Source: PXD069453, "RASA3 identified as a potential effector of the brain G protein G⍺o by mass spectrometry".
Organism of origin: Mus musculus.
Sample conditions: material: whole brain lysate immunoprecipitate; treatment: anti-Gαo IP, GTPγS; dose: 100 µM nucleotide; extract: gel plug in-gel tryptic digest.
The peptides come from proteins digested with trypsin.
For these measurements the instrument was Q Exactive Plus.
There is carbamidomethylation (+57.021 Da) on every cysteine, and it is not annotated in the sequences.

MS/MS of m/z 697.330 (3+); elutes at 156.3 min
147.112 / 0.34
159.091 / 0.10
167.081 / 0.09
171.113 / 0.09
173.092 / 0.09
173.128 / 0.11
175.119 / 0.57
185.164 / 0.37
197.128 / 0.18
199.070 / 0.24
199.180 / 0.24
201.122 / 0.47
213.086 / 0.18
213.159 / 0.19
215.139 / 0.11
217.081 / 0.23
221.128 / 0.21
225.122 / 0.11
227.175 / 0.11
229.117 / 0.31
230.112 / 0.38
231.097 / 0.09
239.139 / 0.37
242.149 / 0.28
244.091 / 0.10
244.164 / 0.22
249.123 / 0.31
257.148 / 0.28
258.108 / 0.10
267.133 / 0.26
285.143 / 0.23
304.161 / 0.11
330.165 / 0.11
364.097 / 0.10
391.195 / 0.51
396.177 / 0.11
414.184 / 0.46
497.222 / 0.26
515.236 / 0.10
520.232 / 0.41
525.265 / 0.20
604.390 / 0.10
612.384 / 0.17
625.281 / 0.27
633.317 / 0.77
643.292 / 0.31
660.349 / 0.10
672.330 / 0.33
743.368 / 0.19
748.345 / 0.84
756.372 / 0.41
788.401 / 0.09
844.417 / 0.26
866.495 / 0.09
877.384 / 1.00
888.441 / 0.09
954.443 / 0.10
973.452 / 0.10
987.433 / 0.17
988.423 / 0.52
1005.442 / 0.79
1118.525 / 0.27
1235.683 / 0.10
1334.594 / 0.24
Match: [Acetyl]-ELETQISELQEDLESER
ID confidence: 75%
Measured neutral mass: 2088.968 Da
Fragment ions: y1 (175.12) | y2 (304.16) | y3 (391.20) | y4 (520.23) | y5 (633.32) | y6 (748.35) | y7 (877.38) | y8 (1005.44) | y9 (1118.53) | y11 (1334.59) | b2 (285.14) | b3 (414.18) | b4 (515.24) | b5 (643.29) | b6 (756.37) | y8-H2O (987.43) | y8-NH3 (988.42) | b2-H2O (267.13) | b3-H2O (396.18) | b4-H2O (497.22) | b5-H2O (625.28) | b8-H2O (954.44) | a2 (257.15) | internal IS-CO (173.13) | internal SE-H2O (199.07) | internal IS (201.12) | internal ET-H2O (213.09) | internal SE (217.08) | internal DL (229.12) | internal TQ (230.11) | internal ET (231.10) | internal QI (242.15) | internal QE (258.11) | internal ISE (330.17)